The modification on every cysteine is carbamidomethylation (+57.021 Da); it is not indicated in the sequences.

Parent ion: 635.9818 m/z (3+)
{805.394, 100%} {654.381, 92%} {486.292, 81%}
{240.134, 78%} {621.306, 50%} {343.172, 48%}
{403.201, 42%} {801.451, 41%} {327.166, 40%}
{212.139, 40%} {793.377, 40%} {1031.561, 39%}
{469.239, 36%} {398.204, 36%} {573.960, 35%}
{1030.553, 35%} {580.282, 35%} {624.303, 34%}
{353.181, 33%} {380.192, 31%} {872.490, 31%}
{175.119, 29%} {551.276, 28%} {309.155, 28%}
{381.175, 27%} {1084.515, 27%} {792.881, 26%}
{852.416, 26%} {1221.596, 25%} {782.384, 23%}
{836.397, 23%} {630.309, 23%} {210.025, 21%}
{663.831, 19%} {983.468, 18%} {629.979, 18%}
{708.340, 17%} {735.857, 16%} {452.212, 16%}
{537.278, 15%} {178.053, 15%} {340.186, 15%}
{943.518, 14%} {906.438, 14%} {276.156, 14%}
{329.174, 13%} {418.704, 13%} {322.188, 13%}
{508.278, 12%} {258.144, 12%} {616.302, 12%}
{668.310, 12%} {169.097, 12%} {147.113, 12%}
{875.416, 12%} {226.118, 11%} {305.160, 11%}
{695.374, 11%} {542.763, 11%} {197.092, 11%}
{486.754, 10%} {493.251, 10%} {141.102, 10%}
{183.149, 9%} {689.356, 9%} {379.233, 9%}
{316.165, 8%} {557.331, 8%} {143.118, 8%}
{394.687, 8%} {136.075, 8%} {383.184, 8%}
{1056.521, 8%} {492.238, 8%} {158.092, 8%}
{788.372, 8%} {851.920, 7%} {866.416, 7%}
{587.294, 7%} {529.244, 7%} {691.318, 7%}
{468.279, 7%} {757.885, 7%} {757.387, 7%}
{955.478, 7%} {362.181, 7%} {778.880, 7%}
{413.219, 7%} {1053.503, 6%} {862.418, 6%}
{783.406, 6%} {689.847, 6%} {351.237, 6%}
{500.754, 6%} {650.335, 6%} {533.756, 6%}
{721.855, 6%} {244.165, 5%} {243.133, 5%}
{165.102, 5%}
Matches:
1. GERGERPAFTPQSGNFR: 99%
Molecular formula: C81H124N28O26
Calculated mass: 1904.9242 Da
Mass error: -0.3 ppm
Observed mass: 1904.924 Da
Interpreted peaks: 158.09 (y1-17), 175.12 (y1), 305.16 (y2-17), 309.16 (internal TPQ-18), 316.17 (internal PAF), 322.19 (y2), 327.17 (internal TPQ), 343.17 (b3), 383.18 (b7-17^2), 394.69 (y7-17^2), 403.20 (y7^2), 418.70 (b8-17^2), 492.24 (b9-17^2), 493.25 (y4), 500.75 (b9^2), 529.24 (b5), 542.76 (b10-17^2), 551.28 (b10^2), 573.96 (y15^3), 580.28 (y5), 629.98 (parent-18^3), 630.31 (parent-17^3), 663.83 (b12^2), 668.31 (b6-17), 689.36 (y12^2), 691.32 (y6-17), 708.34 (y6), 735.86 (b14^2), 782.38 (b7), 788.37 (y7-17), 792.88 (b15^2), 793.38 (b15^2+i), 805.39 (y7), 836.40 (b8-17), 851.92 (y15-17^2), 866.42 (b16^2), 906.44 (y8), 983.47 (b9-17), 1053.50 (y9), 1084.52 (b10-17), 1221.60 (y11)

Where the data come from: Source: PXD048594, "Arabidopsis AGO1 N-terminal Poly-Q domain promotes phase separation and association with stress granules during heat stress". The sample was sourced from Arabidopsis thaliana. Sample conditions: material: seedlings, GFP immunoprecipitate. Digested with trypsin. For these measurements the instrument was Q Exactive Plus.